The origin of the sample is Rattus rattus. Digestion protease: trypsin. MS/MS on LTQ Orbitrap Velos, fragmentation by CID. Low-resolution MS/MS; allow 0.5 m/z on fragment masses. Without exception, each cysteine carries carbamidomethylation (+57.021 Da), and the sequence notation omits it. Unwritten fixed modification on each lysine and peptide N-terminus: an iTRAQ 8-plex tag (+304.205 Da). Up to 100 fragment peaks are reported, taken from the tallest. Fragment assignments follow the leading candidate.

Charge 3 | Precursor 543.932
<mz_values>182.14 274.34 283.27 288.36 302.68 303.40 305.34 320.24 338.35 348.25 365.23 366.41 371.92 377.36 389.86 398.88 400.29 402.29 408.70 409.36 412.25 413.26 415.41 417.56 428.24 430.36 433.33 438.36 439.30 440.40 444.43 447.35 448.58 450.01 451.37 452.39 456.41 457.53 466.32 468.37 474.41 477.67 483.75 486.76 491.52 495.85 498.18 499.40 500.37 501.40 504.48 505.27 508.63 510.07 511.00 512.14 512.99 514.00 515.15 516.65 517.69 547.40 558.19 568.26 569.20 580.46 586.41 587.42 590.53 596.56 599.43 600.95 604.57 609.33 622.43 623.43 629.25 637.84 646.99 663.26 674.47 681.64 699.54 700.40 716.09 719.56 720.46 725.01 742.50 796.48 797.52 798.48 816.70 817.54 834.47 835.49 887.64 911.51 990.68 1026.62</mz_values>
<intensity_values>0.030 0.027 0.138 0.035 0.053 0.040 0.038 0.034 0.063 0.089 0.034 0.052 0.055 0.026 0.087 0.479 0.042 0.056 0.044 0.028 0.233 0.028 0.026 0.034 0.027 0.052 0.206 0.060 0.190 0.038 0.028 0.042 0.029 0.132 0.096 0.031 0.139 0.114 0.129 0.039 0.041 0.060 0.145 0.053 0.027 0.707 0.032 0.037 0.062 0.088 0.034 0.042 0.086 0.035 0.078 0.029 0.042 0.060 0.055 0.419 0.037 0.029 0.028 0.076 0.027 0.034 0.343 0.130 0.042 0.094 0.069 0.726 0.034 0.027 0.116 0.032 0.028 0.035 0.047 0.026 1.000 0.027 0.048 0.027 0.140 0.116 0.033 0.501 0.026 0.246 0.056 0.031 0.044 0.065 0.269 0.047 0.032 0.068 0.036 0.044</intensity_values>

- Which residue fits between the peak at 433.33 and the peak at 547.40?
  The residue mass of asparagine (N) is 114.04, which matches the gap of 114.07.

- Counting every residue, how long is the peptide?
  Residue count: 11.

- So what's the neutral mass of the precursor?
  Multiplying (m/z − 1.00728) by 3 gives a neutral mass of 1628.774 Da.

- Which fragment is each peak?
  - y3 +TYR, 439.30
- y4 +M[+15.9949], 586.41
- y6 +PL, 796.48
- y6^2, 398.88
- y7 +D, 911.51
- y7^2, 456.41
- b1 +Q, 433.33
- b2 +N, 547.40
- b5 +GDD, 834.47
- b6^2 +P, 466.32
- b8^2 +LM[+15.9949], 596.56
- y2-H2O, 320.24
- y6-H2O^2, 389.86
- b10-H2O^2 or b4, 719.56
- y3+i, 440.40
- y6+i, 797.52
- b5+i, 835.49

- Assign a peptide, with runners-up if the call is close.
    QNGDDPLM[+15.9949]TYR	99%

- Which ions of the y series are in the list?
  y3, y4, y6 and y7.

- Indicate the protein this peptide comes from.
  Prelamin-A/C (Lmna, P48679, Rattus norvegicus), residues 472 to 482; number of other genes with the same peptide: 1.

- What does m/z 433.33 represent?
  m/z 433.33, ion b1, the first residue (Q), charge 1+.